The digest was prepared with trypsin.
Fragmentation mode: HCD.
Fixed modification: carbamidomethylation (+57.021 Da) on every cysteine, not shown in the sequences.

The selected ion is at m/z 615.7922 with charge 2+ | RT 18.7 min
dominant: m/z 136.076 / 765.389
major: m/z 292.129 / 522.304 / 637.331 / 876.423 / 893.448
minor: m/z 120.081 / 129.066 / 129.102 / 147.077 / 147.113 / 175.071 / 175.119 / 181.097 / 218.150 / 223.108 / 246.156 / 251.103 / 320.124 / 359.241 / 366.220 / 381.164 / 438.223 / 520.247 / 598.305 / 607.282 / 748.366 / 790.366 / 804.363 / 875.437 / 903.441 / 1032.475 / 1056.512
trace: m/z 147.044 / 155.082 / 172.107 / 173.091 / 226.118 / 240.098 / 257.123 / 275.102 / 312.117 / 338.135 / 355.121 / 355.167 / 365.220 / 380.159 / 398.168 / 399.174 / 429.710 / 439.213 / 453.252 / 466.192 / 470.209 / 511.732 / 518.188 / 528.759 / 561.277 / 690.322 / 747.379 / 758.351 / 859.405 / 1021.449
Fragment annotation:
- 175.119: y1
- 246.156: y2
- 359.241: y3
- 522.304: y4
- 637.331: y5
- 765.389: y6
- 893.448: y7
- 1056.512: y8
- 528.759: y8^2+
- 175.071: b2
- 338.135: b3
- 466.192: b4
- 747.379: y6-H2O
- 748.366: y6-NH3
- 875.437: y7-H2O
- 876.423: y7-NH3
- 438.223: y7-H2O^2+
- 520.247: y8-NH3^2+
- 320.124: b3-H2O
- 147.077: a2
- 607.282: precursor-NH3^2+
- 223.108: int. SY-CO
- 251.103: int. SY
- 257.123: int. QQ
- 292.129: int. YQ
- 136.076: Y immonium
Proposed sequence: SSYQQDYLAR
ID confidence: very strong, 99%
Calculated monoisotopic mass: 1229.5677 Da
Probably co-isolated: QAEVNEAWER (2+), giving y4 561.277, y5 690.322, y6 804.363, y8 1032.475